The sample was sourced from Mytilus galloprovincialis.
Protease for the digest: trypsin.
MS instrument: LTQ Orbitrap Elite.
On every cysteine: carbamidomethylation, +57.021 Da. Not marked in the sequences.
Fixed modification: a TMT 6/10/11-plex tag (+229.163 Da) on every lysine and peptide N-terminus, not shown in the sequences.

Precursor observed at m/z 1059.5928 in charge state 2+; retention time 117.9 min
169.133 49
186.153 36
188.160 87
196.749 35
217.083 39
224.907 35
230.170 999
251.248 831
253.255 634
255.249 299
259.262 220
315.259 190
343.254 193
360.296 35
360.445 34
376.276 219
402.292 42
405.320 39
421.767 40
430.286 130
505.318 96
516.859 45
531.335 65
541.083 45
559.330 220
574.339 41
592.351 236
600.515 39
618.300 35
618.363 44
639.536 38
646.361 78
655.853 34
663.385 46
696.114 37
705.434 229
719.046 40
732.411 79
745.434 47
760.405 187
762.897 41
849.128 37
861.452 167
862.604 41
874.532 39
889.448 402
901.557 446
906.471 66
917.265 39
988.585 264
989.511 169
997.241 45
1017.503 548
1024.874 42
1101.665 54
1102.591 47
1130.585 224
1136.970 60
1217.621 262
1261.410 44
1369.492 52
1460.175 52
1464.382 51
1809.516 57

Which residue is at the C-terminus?
That is lysine (K).

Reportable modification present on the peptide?
Nope.

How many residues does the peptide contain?
15 residues in total.

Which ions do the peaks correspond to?
217.083 int(SE), 230.170 cleaved tag, 315.259 a1, 343.254 b1, 376.276 y1, 402.292 a2, 430.286 b2, 505.318 y2, 531.335 a3, 559.330 b3, 574.339 y3-H2O, 592.351 y3, 618.363 a4, 646.361 b4, 705.434 y4, 732.411 a5, 760.405 b5, 861.452 a6, 889.448 b6, 901.557 y6, 988.585 y7, 989.511 a7, 1017.503 b7, 1101.665 y8, 1102.591 a8, 1130.585 b8, 1217.621 b9

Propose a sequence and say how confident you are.
LSESNEQISPVLSEK - secure, 99%

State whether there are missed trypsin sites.
Missed sites: 0.

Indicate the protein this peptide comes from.
Transaldolase (MGAL_10B014335, A0A8B6FQW6), residues 262 to 276.

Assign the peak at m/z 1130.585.
Peak at m/z 1130.585, assigned b8: the first 8 residues (LSESNEQI), charge 1+.